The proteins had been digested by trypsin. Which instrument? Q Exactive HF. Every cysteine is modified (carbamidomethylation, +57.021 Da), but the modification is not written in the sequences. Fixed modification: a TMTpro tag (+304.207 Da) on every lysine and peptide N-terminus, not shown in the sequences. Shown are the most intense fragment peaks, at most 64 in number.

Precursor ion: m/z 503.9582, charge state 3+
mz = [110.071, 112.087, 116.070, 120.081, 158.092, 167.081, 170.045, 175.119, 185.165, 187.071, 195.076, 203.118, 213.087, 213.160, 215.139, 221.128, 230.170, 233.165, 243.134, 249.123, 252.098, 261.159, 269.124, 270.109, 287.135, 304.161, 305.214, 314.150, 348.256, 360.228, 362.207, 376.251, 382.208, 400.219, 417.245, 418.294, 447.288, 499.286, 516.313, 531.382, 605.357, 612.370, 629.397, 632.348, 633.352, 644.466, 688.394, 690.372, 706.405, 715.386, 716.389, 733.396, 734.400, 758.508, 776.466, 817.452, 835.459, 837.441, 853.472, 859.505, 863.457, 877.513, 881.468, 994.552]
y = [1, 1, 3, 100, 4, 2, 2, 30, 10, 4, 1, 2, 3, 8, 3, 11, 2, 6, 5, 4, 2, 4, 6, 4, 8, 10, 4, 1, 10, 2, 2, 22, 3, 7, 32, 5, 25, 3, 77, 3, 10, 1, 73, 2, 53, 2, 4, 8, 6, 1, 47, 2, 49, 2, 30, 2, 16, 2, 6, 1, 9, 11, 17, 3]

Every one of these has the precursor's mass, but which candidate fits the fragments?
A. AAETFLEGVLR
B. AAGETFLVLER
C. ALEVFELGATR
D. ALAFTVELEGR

Answer: B, AAGETFLVLER. Matching the b and y ions to the spectrum gives 4 for A, 13 for B, 2 for C and 2 for D.

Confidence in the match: near certain, 99%
Assigned peaks:
175.119 → y1
304.161 → y2
417.245 → y3
516.313 → y4
629.397 → y5
776.466 → y6
877.513 → y7
376.251 → b1
447.288 → b2
633.352 → b4
734.400 → b5
881.468 → b6
994.552 → b7
158.092 → y1-NH3
287.135 → y2-NH3
400.219 → y3-NH3
499.286 → y4-NH3
612.370 → y5-NH3
859.505 → y7-H2O
716.389 → b5-H2O
863.457 → b6-H2O
348.256 → a1
605.357 → a4
706.405 → a5
853.472 → a6
185.165 → internal LV-CO
187.071 → internal GE
213.160 → internal LV
215.139 → internal LE-CO
221.128 → internal TF-CO
233.165 → internal FL-CO
243.134 → internal LE
249.123 → internal TF
261.159 → internal FL
360.228 → internal FLV
362.207 → internal TFL
112.087 → immonium R-NH3
120.081 → immonium F
305.214 → whole tag